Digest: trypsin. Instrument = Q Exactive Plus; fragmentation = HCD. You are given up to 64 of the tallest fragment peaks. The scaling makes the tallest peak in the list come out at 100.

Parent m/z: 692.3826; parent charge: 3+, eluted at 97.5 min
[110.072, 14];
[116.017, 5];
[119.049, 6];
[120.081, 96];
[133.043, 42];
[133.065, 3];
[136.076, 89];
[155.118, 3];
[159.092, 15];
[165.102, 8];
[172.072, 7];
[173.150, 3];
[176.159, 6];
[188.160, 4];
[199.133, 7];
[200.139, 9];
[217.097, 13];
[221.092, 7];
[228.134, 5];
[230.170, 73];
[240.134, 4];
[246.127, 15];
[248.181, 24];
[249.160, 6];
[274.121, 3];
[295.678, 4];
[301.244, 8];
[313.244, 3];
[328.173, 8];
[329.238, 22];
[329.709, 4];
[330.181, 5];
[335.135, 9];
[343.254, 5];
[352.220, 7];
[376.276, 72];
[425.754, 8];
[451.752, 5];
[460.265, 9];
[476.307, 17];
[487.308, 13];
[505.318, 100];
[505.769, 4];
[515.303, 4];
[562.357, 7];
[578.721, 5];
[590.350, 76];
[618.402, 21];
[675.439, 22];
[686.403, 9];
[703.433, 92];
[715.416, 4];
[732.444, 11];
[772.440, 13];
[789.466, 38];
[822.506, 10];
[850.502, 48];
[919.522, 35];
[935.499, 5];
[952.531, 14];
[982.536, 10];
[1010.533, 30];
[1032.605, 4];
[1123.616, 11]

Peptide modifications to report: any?
Yes. To report: a TMT 6/10/11-plex tag on the N-terminus, carbamidomethylation on C6 and a TMT 6/10/11-plex tag on K13.

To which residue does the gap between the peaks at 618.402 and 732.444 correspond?
For a gap of 114.042, the match is asparagine (N), with residue mass 114.043.

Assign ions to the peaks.
Imm-F at 120.081 | Imm-C(cam) at 133.043 | Imm-Y at 136.076 | int(GN) at 172.072 | int(NL-CO) at 200.139 | int(YG) at 221.092 | int(NL) at 228.134 | cleaved tag at 230.170 | int(C[+57.0215]L-CO) at 246.127 | int(C[+57.0215]L) at 274.121 | a1 at 301.244 | b1 at 329.238 | int(YGN) at 335.135 | y1 at 376.276 | b2 at 476.307 | y2-H2O at 487.308 | y2 at 505.318 | a3 at 562.357 | b3 at 590.350 | y3 at 618.402 | a4 at 675.439 | b4-NH3 at 686.403 | b4 at 703.433 | y4-NH3 at 715.416 | y4 at 732.444 | y5-NH3 at 772.440 | y5 at 789.466 | a5 at 822.506 | b5 at 850.502 | y6-NH3 at 935.499 | y6 at 952.531 | a6 at 982.536 | b6 at 1010.533 | b7 at 1123.616

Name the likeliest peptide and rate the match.
[+229.1629]-VFNLFC[+57.0215]LYGNIEK[+229.1629]
Reliability: 99%